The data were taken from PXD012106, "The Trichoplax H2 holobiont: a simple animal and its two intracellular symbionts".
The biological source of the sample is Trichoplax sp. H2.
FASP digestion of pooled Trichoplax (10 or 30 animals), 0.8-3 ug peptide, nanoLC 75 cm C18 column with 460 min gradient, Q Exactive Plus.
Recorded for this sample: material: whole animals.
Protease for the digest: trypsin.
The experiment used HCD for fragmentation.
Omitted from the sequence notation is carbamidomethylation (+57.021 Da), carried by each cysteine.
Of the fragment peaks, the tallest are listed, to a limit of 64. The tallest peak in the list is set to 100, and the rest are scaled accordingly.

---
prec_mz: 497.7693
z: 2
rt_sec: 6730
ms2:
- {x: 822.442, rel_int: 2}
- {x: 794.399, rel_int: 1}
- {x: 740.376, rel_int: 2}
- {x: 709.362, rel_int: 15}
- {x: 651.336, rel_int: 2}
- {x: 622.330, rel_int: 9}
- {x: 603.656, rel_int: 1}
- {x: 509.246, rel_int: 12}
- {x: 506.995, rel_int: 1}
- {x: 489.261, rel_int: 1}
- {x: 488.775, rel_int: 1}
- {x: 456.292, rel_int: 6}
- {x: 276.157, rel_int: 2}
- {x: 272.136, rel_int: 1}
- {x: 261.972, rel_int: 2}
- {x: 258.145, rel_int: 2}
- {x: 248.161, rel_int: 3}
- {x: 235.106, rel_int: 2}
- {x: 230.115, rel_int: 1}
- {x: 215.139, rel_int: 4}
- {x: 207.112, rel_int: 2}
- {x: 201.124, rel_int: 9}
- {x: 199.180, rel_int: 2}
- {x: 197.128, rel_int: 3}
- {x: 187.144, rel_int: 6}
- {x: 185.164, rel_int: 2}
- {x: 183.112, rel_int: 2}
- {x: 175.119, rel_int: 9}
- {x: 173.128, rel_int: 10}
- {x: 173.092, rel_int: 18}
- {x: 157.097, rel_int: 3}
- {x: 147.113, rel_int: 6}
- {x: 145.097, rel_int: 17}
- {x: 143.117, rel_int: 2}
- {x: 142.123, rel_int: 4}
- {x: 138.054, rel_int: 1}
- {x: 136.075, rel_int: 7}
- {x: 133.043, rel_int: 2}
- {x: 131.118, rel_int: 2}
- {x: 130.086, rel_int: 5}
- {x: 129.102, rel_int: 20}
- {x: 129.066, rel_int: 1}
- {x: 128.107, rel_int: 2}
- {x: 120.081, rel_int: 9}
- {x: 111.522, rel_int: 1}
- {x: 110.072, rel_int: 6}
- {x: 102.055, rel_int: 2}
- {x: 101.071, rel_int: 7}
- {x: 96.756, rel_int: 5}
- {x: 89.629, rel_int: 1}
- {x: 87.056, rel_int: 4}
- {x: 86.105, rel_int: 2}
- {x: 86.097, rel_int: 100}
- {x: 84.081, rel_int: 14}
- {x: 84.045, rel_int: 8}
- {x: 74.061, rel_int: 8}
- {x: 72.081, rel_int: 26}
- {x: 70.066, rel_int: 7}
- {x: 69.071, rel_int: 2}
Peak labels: 74.061 a1, 86.097 imm L/I, 87.056 imm N, 136.075 imm Y, 145.097 a2, 173.092 b2, 173.128 int. IS-CO, 175.119 y1, 183.112 int. IS-H2O, 201.124 int. IS, 258.145 int. SLG, 272.136 y2-NH3, 489.261 parent-NH3 2+, 509.246 y4, 622.330 y5, 709.362 y6, 822.442 y7
Putative IDs: {"TAISLGYNR": "99%"}
PTMs: none | Formula: C43H71N13O14 | Theoretical neutral mass: 993.5243 Da | Precursor error: -0.3 ppm | Cleavages seen: 5 of 8 | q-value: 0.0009